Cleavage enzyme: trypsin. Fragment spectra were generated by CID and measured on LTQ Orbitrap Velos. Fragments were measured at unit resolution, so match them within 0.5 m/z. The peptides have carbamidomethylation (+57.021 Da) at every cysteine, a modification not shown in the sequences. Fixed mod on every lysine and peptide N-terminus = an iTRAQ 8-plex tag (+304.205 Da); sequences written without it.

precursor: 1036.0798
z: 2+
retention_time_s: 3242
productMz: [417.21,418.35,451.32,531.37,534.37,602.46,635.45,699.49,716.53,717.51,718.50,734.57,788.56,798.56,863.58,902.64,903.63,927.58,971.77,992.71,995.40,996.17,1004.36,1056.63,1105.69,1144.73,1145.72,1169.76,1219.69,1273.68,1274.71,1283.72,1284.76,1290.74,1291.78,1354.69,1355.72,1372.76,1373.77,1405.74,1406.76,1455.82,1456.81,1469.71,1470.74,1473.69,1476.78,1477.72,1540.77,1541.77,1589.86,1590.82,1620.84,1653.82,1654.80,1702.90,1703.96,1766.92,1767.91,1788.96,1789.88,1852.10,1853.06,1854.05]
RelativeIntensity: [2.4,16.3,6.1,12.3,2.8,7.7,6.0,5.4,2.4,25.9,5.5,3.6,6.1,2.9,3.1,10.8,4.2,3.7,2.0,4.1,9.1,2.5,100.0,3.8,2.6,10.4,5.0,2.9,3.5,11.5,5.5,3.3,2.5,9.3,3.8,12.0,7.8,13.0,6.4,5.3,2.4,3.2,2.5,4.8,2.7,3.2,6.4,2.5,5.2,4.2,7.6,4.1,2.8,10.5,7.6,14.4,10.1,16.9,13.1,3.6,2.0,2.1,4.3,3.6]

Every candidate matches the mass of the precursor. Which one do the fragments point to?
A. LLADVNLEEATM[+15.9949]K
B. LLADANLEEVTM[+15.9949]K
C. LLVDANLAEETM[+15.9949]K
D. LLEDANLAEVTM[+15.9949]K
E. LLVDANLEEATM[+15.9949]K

The answer is B. Matched fragment ions of the b and y series: 13 for A, 22 for B, 9 for C, 13 for D and 9 for E.

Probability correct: 99%
Peaks accounted for: b1 = 418.35, y1 = 451.32, b2 = 531.37, b3 = 602.46, b4 = 717.51, b4 M+1 = 718.50, b5 = 788.56, y4 = 798.56, b6 = 902.64, b6 M+1 = 903.63, y5 = 927.58, y6 = 1056.63, b8 = 1144.73, b8 M+1 = 1145.72, y7 = 1169.76, b9 = 1273.68, b9 M+1 = 1274.71, y8 = 1283.72, y8 M+1 = 1284.76, y9 = 1354.69, b10 = 1372.76, b10 M+1 = 1373.77, b11-H2O = 1455.82, y10 = 1469.71, y10 M+1 = 1470.74, b11 = 1473.69, y11 = 1540.77, y11 M+1 = 1541.77, b12 = 1620.84, y12 = 1653.82, y12 M+1 = 1654.80